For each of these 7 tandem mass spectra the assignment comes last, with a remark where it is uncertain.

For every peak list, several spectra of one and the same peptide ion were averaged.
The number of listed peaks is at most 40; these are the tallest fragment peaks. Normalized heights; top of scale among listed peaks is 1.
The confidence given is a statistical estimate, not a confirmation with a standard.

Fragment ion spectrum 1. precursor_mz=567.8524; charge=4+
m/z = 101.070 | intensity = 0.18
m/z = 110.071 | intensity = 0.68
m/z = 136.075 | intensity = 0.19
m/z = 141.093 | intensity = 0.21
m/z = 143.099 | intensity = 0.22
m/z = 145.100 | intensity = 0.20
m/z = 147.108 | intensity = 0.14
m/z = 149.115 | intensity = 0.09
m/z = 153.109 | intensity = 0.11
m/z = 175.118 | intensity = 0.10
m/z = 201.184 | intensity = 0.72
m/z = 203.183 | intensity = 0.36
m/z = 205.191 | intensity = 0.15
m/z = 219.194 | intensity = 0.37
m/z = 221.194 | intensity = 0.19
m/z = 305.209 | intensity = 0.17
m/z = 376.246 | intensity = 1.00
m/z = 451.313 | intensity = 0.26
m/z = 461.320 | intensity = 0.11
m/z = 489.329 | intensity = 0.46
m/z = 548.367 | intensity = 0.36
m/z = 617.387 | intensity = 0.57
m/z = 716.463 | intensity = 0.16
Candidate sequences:
1) (itraq8)-ALQVVLAEC(cam)K(itraq8)PK(itraq8) (confidence 0.99)
Explained peaks:
m/z = 101.070 | intensity = 0.18 | ion = imm Q
m/z = 110.071 | intensity = 0.68 | ion = ?
m/z = 136.075 | intensity = 0.19 | ion = ?
m/z = 141.093 | intensity = 0.21 | ion = ?
m/z = 143.099 | intensity = 0.22 | ion = ?
m/z = 145.100 | intensity = 0.20 | ion = ?
m/z = 147.108 | intensity = 0.14 | ion = ?
m/z = 149.115 | intensity = 0.09 | ion = ?
m/z = 153.109 | intensity = 0.11 | ion = ?
m/z = 175.118 | intensity = 0.10 | ion = ?
m/z = 201.184 | intensity = 0.72 | ion = ?
m/z = 203.183 | intensity = 0.36 | ion = ?
m/z = 205.191 | intensity = 0.15 | ion = ?
m/z = 219.194 | intensity = 0.37 | ion = ?
m/z = 221.194 | intensity = 0.19 | ion = ?
m/z = 305.209 | intensity = 0.17 | ion = intact tag
m/z = 376.246 | intensity = 1.00 | ion = b1
m/z = 451.313 | intensity = 0.26 | ion = y1
m/z = 461.320 | intensity = 0.11 | ion = ?
m/z = 489.329 | intensity = 0.46 | ion = b2
m/z = 548.367 | intensity = 0.36 | ion = y2
m/z = 617.387 | intensity = 0.57 | ion = b3
m/z = 716.463 | intensity = 0.16 | ion = ?

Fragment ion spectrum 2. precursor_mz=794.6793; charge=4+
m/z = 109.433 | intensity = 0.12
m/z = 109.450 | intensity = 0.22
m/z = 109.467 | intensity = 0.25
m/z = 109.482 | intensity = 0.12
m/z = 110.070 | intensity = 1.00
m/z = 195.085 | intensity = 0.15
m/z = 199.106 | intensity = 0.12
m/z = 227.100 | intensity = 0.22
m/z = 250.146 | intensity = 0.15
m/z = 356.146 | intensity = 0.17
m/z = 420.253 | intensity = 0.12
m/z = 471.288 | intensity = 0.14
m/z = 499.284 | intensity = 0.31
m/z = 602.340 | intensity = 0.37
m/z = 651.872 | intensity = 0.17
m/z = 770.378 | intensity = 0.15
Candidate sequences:
1) (itraq8)-GHILNLGHGVLVGTPEEAVAHFFETAR (confidence 0.60)
Explained peaks:
m/z = 109.433 | intensity = 0.12 | ion = ?
m/z = 109.450 | intensity = 0.22 | ion = ?
m/z = 109.467 | intensity = 0.25 | ion = ?
m/z = 109.482 | intensity = 0.12 | ion = ?
m/z = 110.070 | intensity = 1.00 | ion = imm H
m/z = 195.085 | intensity = 0.15 | ion = GH internal
m/z = 199.106 | intensity = 0.12 | ion = TP internal
m/z = 227.100 | intensity = 0.22 | ion = PE internal
m/z = 250.146 | intensity = 0.15 | ion = b2^2+
m/z = 356.146 | intensity = 0.17 | ion = PEE internal
m/z = 420.253 | intensity = 0.12 | ion = b5^2+
m/z = 471.288 | intensity = 0.14 | ion = a2
m/z = 499.284 | intensity = 0.31 | ion = b2
m/z = 602.340 | intensity = 0.37 | ion = b9^2+
m/z = 651.872 | intensity = 0.17 | ion = b10^2+
m/z = 770.378 | intensity = 0.15 | ion = y6

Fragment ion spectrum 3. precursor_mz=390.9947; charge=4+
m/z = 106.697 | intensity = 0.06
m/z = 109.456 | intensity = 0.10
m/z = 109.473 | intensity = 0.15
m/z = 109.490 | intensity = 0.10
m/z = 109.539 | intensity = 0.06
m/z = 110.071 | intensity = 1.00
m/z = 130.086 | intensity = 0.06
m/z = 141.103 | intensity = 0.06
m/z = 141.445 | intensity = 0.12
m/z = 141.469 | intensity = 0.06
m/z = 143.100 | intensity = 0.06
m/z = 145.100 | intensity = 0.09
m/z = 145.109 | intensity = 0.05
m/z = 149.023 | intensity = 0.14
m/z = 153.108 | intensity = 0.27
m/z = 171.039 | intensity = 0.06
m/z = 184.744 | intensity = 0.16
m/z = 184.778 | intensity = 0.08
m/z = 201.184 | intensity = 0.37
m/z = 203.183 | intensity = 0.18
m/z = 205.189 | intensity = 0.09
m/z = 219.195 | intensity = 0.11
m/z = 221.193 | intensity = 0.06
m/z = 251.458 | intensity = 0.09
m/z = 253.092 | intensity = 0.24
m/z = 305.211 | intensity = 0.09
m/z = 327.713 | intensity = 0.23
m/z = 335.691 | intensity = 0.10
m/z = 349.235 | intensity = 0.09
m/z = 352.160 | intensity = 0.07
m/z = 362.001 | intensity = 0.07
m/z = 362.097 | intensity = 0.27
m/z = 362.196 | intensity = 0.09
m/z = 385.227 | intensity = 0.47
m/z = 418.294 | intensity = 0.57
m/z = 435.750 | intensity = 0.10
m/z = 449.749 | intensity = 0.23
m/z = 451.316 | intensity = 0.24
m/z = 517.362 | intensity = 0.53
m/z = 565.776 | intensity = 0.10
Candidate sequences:
1) (itraq8)-IVHDELVK(itraq8) (confidence 0.99)
Explained peaks:
m/z = 106.697 | intensity = 0.06 | ion = ?
m/z = 109.456 | intensity = 0.10 | ion = ?
m/z = 109.473 | intensity = 0.15 | ion = ?
m/z = 109.490 | intensity = 0.10 | ion = ?
m/z = 109.539 | intensity = 0.06 | ion = ?
m/z = 110.071 | intensity = 1.00 | ion = imm H
m/z = 130.086 | intensity = 0.06 | ion = ?
m/z = 141.103 | intensity = 0.06 | ion = ?
m/z = 141.445 | intensity = 0.12 | ion = ?
m/z = 141.469 | intensity = 0.06 | ion = ?
m/z = 143.100 | intensity = 0.06 | ion = ?
m/z = 145.100 | intensity = 0.09 | ion = ?
m/z = 145.109 | intensity = 0.05 | ion = ?
m/z = 149.023 | intensity = 0.14 | ion = ?
m/z = 153.108 | intensity = 0.27 | ion = ?
m/z = 171.039 | intensity = 0.06 | ion = ?
m/z = 184.744 | intensity = 0.16 | ion = ?
m/z = 184.778 | intensity = 0.08 | ion = ?
m/z = 201.184 | intensity = 0.37 | ion = ?
m/z = 203.183 | intensity = 0.18 | ion = ?
m/z = 205.189 | intensity = 0.09 | ion = ?
m/z = 219.195 | intensity = 0.11 | ion = ?
m/z = 221.193 | intensity = 0.06 | ion = ?
m/z = 251.458 | intensity = 0.09 | ion = ?
m/z = 253.092 | intensity = 0.24 | ion = HD internal
m/z = 305.211 | intensity = 0.09 | ion = intact tag
m/z = 327.713 | intensity = 0.23 | ion = b3^2+
m/z = 335.691 | intensity = 0.10 | ion = ?
m/z = 349.235 | intensity = 0.09 | ion = ?
m/z = 352.160 | intensity = 0.07 | ion = VHD internal
m/z = 362.001 | intensity = 0.07 | ion = ?
m/z = 362.097 | intensity = 0.27 | ion = ?
m/z = 362.196 | intensity = 0.09 | ion = ?
m/z = 385.227 | intensity = 0.47 | ion = b4^2+
m/z = 418.294 | intensity = 0.57 | ion = b1
m/z = 435.750 | intensity = 0.10 | ion = ?
m/z = 449.749 | intensity = 0.23 | ion = b5^2+
m/z = 451.316 | intensity = 0.24 | ion = y1
m/z = 517.362 | intensity = 0.53 | ion = b2
m/z = 565.776 | intensity = 0.10 | ion = ?

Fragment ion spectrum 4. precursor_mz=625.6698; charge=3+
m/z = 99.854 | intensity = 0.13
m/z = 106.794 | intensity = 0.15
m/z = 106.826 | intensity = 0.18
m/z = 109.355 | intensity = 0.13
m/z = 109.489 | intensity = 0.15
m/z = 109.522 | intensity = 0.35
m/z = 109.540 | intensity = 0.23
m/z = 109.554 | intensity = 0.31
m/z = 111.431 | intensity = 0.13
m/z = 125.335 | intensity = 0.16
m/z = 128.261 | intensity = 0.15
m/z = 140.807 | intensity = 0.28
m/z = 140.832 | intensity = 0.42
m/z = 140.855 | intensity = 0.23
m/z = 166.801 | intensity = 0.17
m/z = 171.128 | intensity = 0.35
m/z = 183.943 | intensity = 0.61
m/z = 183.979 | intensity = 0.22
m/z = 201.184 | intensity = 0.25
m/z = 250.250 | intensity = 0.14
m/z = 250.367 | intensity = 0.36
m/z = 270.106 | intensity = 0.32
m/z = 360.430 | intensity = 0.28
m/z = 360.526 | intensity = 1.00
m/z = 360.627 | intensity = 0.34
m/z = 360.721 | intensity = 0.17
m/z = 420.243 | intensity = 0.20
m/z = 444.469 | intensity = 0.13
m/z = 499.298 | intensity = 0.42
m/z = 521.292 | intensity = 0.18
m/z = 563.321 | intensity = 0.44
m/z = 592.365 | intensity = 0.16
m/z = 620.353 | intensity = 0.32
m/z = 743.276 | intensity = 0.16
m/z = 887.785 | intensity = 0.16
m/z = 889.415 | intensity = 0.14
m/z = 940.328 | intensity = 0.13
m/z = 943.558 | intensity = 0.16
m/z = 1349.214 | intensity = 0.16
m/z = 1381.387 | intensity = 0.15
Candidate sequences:
1) (itraq8)-N(deam)TVPGDVSAMVPGGIR (confidence 0.90)
Explained peaks:
m/z = 99.854 | intensity = 0.13 | ion = ?
m/z = 106.794 | intensity = 0.15 | ion = ?
m/z = 106.826 | intensity = 0.18 | ion = ?
m/z = 109.355 | intensity = 0.13 | ion = ?
m/z = 109.489 | intensity = 0.15 | ion = ?
m/z = 109.522 | intensity = 0.35 | ion = ?
m/z = 109.540 | intensity = 0.23 | ion = ?
m/z = 109.554 | intensity = 0.31 | ion = ?
m/z = 111.431 | intensity = 0.13 | ion = ?
m/z = 125.335 | intensity = 0.16 | ion = ?
m/z = 128.261 | intensity = 0.15 | ion = ?
m/z = 140.807 | intensity = 0.28 | ion = ?
m/z = 140.832 | intensity = 0.42 | ion = ?
m/z = 140.855 | intensity = 0.23 | ion = ?
m/z = 166.801 | intensity = 0.17 | ion = ?
m/z = 171.128 | intensity = 0.35 | ion = ?
m/z = 183.943 | intensity = 0.61 | ion = ?
m/z = 183.979 | intensity = 0.22 | ion = ?
m/z = 201.184 | intensity = 0.25 | ion = ?
m/z = 250.250 | intensity = 0.14 | ion = ?
m/z = 250.367 | intensity = 0.36 | ion = ?
m/z = 270.106 | intensity = 0.32 | ion = ?
m/z = 360.430 | intensity = 0.28 | ion = ?
m/z = 360.526 | intensity = 1.00 | ion = ?
m/z = 360.627 | intensity = 0.34 | ion = ?
m/z = 360.721 | intensity = 0.17 | ion = ?
m/z = 420.243 | intensity = 0.20 | ion = b1
m/z = 444.469 | intensity = 0.13 | ion = ?
m/z = 499.298 | intensity = 0.42 | ion = y5
m/z = 521.292 | intensity = 0.18 | ion = b2
m/z = 563.321 | intensity = 0.44 | ion = ?
m/z = 592.365 | intensity = 0.16 | ion = a3
m/z = 620.353 | intensity = 0.32 | ion = b3
m/z = 743.276 | intensity = 0.16 | ion = ?
m/z = 887.785 | intensity = 0.16 | ion = ?
m/z = 889.415 | intensity = 0.14 | ion = ?
m/z = 940.328 | intensity = 0.13 | ion = ?
m/z = 943.558 | intensity = 0.16 | ion = ?
m/z = 1349.214 | intensity = 0.16 | ion = ?
m/z = 1381.387 | intensity = 0.15 | ion = ?

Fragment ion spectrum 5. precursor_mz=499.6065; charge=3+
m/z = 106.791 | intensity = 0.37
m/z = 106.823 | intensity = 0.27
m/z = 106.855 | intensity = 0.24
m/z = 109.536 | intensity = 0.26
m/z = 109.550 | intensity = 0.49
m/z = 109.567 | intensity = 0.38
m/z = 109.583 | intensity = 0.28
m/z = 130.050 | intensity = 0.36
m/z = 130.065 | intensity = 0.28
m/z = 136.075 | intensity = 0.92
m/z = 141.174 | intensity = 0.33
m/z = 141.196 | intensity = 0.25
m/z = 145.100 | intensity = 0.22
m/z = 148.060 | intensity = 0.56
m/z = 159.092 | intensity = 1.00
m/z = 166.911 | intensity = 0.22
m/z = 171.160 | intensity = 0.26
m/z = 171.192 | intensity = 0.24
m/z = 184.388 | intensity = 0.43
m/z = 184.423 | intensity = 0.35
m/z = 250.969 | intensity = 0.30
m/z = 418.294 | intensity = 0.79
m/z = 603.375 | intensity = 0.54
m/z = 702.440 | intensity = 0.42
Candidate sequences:
1) (itraq8)-IQGVWYGQIE (confidence 0.45)
2) (itraq8)-IQGVWYGQLE (confidence 0.45)
These differ only by I and L, which have the same mass.
Explained peaks (first sequence):
m/z = 106.791 | intensity = 0.37 | ion = ?
m/z = 106.823 | intensity = 0.27 | ion = ?
m/z = 106.855 | intensity = 0.24 | ion = ?
m/z = 109.536 | intensity = 0.26 | ion = ?
m/z = 109.550 | intensity = 0.49 | ion = ?
m/z = 109.567 | intensity = 0.38 | ion = ?
m/z = 109.583 | intensity = 0.28 | ion = ?
m/z = 130.050 | intensity = 0.36 | ion = y1-18
m/z = 130.065 | intensity = 0.28 | ion = ?
m/z = 136.075 | intensity = 0.92 | ion = imm Y
m/z = 141.174 | intensity = 0.33 | ion = ?
m/z = 141.196 | intensity = 0.25 | ion = ?
m/z = 145.100 | intensity = 0.22 | ion = ?
m/z = 148.060 | intensity = 0.56 | ion = y1
m/z = 159.092 | intensity = 1.00 | ion = imm W
m/z = 166.911 | intensity = 0.22 | ion = ?
m/z = 171.160 | intensity = 0.26 | ion = ?
m/z = 171.192 | intensity = 0.24 | ion = ?
m/z = 184.388 | intensity = 0.43 | ion = ?
m/z = 184.423 | intensity = 0.35 | ion = ?
m/z = 250.969 | intensity = 0.30 | ion = ?
m/z = 418.294 | intensity = 0.79 | ion = b1
m/z = 603.375 | intensity = 0.54 | ion = b3
m/z = 702.440 | intensity = 0.42 | ion = b4

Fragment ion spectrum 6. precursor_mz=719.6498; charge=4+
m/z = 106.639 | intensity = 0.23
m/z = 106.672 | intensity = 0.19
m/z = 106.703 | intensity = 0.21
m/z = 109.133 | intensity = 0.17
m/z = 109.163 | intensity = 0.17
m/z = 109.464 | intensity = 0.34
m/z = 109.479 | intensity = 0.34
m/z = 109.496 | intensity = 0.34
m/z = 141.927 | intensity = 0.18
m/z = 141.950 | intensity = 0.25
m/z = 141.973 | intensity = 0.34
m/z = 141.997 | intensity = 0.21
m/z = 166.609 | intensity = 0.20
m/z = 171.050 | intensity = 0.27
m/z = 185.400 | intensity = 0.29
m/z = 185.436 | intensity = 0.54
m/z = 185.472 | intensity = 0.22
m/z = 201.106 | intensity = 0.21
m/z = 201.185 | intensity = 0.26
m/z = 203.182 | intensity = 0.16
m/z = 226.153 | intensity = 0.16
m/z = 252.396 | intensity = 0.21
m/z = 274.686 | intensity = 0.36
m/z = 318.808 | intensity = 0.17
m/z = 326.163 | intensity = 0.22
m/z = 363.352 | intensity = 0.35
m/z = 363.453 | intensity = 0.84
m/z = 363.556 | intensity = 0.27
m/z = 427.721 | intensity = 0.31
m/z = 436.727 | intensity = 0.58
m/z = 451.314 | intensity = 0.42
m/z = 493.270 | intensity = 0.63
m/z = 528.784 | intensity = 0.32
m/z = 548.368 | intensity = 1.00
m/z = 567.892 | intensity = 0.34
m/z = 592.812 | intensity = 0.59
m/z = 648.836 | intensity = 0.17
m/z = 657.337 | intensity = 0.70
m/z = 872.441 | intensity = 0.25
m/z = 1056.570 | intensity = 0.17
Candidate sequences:
1) (itraq8)-HTNSQLAQEVLADFENLLPK(itraq8) (confidence 0.90)
Explained peaks:
m/z = 106.639 | intensity = 0.23 | ion = ?
m/z = 106.672 | intensity = 0.19 | ion = ?
m/z = 106.703 | intensity = 0.21 | ion = ?
m/z = 109.133 | intensity = 0.17 | ion = ?
m/z = 109.163 | intensity = 0.17 | ion = ?
m/z = 109.464 | intensity = 0.34 | ion = ?
m/z = 109.479 | intensity = 0.34 | ion = ?
m/z = 109.496 | intensity = 0.34 | ion = ?
m/z = 141.927 | intensity = 0.18 | ion = ?
m/z = 141.950 | intensity = 0.25 | ion = ?
m/z = 141.973 | intensity = 0.34 | ion = ?
m/z = 141.997 | intensity = 0.21 | ion = ?
m/z = 166.609 | intensity = 0.20 | ion = ?
m/z = 171.050 | intensity = 0.27 | ion = ?
m/z = 185.400 | intensity = 0.29 | ion = ?
m/z = 185.436 | intensity = 0.54 | ion = ?
m/z = 185.472 | intensity = 0.22 | ion = ?
m/z = 201.106 | intensity = 0.21 | ion = ?
m/z = 201.185 | intensity = 0.26 | ion = ?
m/z = 203.182 | intensity = 0.16 | ion = ?
m/z = 226.153 | intensity = 0.16 | ion = ?
m/z = 252.396 | intensity = 0.21 | ion = ?
m/z = 274.686 | intensity = 0.36 | ion = y2^2+
m/z = 318.808 | intensity = 0.17 | ion = ?
m/z = 326.163 | intensity = 0.22 | ion = ?
m/z = 363.352 | intensity = 0.35 | ion = ?
m/z = 363.453 | intensity = 0.84 | ion = ?
m/z = 363.556 | intensity = 0.27 | ion = ?
m/z = 427.721 | intensity = 0.31 | ion = b5-18^2+
m/z = 436.727 | intensity = 0.58 | ion = b5^2+
m/z = 451.314 | intensity = 0.42 | ion = y1
m/z = 493.270 | intensity = 0.63 | ion = b6^2+
m/z = 528.784 | intensity = 0.32 | ion = b7^2+
m/z = 548.368 | intensity = 1.00 | ion = y2
m/z = 567.892 | intensity = 0.34 | ion = ?
m/z = 592.812 | intensity = 0.59 | ion = b8^2+
m/z = 648.836 | intensity = 0.17 | ion = ?
m/z = 657.337 | intensity = 0.70 | ion = ?
m/z = 872.441 | intensity = 0.25 | ion = b5
m/z = 1056.570 | intensity = 0.17 | ion = b7

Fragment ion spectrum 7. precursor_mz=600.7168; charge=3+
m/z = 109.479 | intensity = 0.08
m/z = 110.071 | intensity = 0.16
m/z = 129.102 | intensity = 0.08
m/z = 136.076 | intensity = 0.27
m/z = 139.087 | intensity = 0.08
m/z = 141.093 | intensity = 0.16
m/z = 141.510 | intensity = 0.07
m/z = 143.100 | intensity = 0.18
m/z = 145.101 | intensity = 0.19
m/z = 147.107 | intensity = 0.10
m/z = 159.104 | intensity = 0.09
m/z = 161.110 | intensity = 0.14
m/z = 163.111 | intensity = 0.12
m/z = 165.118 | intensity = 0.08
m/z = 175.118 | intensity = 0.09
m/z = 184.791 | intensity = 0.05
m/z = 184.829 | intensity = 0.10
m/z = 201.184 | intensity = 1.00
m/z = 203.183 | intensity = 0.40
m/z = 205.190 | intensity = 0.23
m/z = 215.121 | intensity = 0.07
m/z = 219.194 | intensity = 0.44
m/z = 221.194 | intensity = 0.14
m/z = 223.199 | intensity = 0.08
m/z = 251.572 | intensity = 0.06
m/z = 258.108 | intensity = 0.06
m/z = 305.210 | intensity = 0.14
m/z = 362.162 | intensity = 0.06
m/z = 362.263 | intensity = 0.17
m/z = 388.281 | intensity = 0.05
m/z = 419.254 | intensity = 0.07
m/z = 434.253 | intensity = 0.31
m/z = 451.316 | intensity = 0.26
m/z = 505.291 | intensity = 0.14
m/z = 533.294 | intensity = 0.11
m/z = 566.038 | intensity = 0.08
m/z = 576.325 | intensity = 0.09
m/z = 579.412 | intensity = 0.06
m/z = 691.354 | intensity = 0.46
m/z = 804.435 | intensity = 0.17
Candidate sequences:
1) (itraq8)-EAADLIK(itraq8)K(itraq8) (confidence 0.99)
Explained peaks:
m/z = 109.479 | intensity = 0.08 | ion = ?
m/z = 110.071 | intensity = 0.16 | ion = ?
m/z = 129.102 | intensity = 0.08 | ion = ?
m/z = 136.076 | intensity = 0.27 | ion = ?
m/z = 139.087 | intensity = 0.08 | ion = ?
m/z = 141.093 | intensity = 0.16 | ion = ?
m/z = 141.510 | intensity = 0.07 | ion = ?
m/z = 143.100 | intensity = 0.18 | ion = ?
m/z = 145.101 | intensity = 0.19 | ion = ?
m/z = 147.107 | intensity = 0.10 | ion = ?
m/z = 159.104 | intensity = 0.09 | ion = ?
m/z = 161.110 | intensity = 0.14 | ion = ?
m/z = 163.111 | intensity = 0.12 | ion = ?
m/z = 165.118 | intensity = 0.08 | ion = ?
m/z = 175.118 | intensity = 0.09 | ion = ?
m/z = 184.791 | intensity = 0.05 | ion = ?
m/z = 184.829 | intensity = 0.10 | ion = ?
m/z = 201.184 | intensity = 1.00 | ion = ?
m/z = 203.183 | intensity = 0.40 | ion = ?
m/z = 205.190 | intensity = 0.23 | ion = ?
m/z = 215.121 | intensity = 0.07 | ion = ?
m/z = 219.194 | intensity = 0.44 | ion = ?
m/z = 221.194 | intensity = 0.14 | ion = ?
m/z = 223.199 | intensity = 0.08 | ion = ?
m/z = 251.572 | intensity = 0.06 | ion = ?
m/z = 258.108 | intensity = 0.06 | ion = AAD internal
m/z = 305.210 | intensity = 0.14 | ion = intact tag
m/z = 362.162 | intensity = 0.06 | ion = ?
m/z = 362.263 | intensity = 0.17 | ion = ?
m/z = 388.281 | intensity = 0.05 | ion = ?
m/z = 419.254 | intensity = 0.07 | ion = ?
m/z = 434.253 | intensity = 0.31 | ion = b1
m/z = 451.316 | intensity = 0.26 | ion = y1
m/z = 505.291 | intensity = 0.14 | ion = b2
m/z = 533.294 | intensity = 0.11 | ion = ?
m/z = 566.038 | intensity = 0.08 | ion = ?
m/z = 576.325 | intensity = 0.09 | ion = b3
m/z = 579.412 | intensity = 0.06 | ion = ?
m/z = 691.354 | intensity = 0.46 | ion = b4
m/z = 804.435 | intensity = 0.17 | ion = b5

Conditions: Taxon: Arabidopsis thaliana. Which fragmentation method? HCD.